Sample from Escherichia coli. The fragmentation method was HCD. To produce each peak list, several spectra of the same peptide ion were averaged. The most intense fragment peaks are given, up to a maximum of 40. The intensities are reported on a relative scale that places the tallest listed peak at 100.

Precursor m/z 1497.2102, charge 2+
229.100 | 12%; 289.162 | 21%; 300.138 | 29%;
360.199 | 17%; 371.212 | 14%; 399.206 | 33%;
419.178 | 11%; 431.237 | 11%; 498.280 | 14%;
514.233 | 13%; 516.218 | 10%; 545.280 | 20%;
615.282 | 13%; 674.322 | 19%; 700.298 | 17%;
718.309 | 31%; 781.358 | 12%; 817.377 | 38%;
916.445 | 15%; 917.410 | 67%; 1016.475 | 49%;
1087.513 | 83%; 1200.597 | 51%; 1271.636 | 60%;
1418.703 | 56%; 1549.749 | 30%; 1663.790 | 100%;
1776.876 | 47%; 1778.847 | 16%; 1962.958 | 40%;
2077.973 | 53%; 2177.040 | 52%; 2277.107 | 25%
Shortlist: {"TTTDPMAVVDWINMFALAVNEENAAGGR": "confident, 99%"}
PTMs: none | Molecular formula: C129H201N35O43S2 | Share of listed intensity explained: 90% | Backbone bonds with an ion: 19 of 27 | From protein: L-serine dehydratase 2 (sdaB, P30744) | Position in protein: 253-280
Peak annotations: {"int(PM)": 229.100, "y3": 289.162, "int(PMA)": 300.138, "y4": 360.199, "int(PMAV)": 399.206, "b4": 419.178, "y5": 431.237, "int(PMAVV)": 498.280, "y6": 545.280, "y7": 674.322, "b7-18": 700.298, "b7": 718.309, "b8": 817.377, "b9": 916.445, "y9": 917.410, "y10": 1016.475, "y11": 1087.513, "y12": 1200.597, "y13": 1271.636, "y14": 1418.703, "y15": 1549.749, "y16": 1663.790, "y17": 1776.876, "y18": 1962.958, "y19": 2077.973, "y20": 2177.040}